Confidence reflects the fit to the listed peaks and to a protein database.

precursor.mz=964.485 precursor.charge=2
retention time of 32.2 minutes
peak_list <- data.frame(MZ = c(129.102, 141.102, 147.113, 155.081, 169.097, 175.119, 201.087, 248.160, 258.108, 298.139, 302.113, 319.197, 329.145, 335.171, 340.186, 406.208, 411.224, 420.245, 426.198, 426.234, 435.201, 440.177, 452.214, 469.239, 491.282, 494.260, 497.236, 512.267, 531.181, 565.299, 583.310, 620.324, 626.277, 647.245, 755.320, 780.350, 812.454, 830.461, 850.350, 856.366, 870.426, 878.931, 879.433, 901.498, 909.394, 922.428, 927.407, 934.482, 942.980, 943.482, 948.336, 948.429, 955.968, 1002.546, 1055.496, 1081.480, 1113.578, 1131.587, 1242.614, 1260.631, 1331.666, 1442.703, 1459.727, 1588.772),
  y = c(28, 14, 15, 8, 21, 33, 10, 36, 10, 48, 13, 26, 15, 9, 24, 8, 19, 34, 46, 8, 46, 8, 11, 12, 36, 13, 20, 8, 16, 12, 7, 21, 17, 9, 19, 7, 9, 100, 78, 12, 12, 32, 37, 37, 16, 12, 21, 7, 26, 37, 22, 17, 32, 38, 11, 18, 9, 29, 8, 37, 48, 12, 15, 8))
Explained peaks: 129.102 (y1-H2O), 141.102 (PA-CO internal), 147.113 (y1), 169.097 (PA internal), 201.087 (AE internal), 248.160 (y2), 258.108 (EQ internal), 298.139 (PAE internal), 319.197 (y3), 329.145 (AEQ internal), 340.186 (PIE internal), 411.224 (APIE internal), 420.245 (y4), 426.198 (PAEQ internal), 452.214 (b4-NH3), 469.239 (b4), 491.282 (y5), 497.236 (PAEQA internal), 512.267 (PIEAT internal), 583.310 (PIEATA internal), 620.324 (y6), 626.277 (PAEQAE internal), 780.350 (b7-NH3), 812.454 (y8-H2O), 830.461 (y8), 870.426 (y17-NH3 2+), 878.931 (y17 2+), 879.433 (y17 2+ 13C), 901.498 (y9), 909.394 (b8-NH3), 955.968 (precursor-NH3 2+), 1002.546 (y10), 1081.480 (b10-NH3), 1113.578 (y11-H2O), 1131.587 (y11), 1242.614 (y12-H2O), 1260.631 (y12), 1331.666 (y13), 1442.703 (y14-NH3), 1459.727 (y14), 1588.772 (y15)
Best match: [Carbamyl]-KPAEQAEETAPIEATATK [99%]
Modified residues: carbamylation on the N-terminus | Elemental formula: C81H134N22O32 | Calculated monoisotopic mass: 1926.9535 Da | Matched intensity: 69% | Bond coverage: 15 of 17 | Protein: Mitochondrial intermembrane space import and assembly protein 40 (CHCHD4, Q8N4Q1)

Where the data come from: The sample under study is from Homo sapiens. Recorded for this sample: clinical group: histologically normal; time: adult; material: CD4+ T cells; extract: basic reversed-phase peptide fractionation; method: basic reversed-phase fractionation, LTQ Orbitrap Elite; fraction: 05. The protease used was trypsin. Fragmentation was carried out by HCD.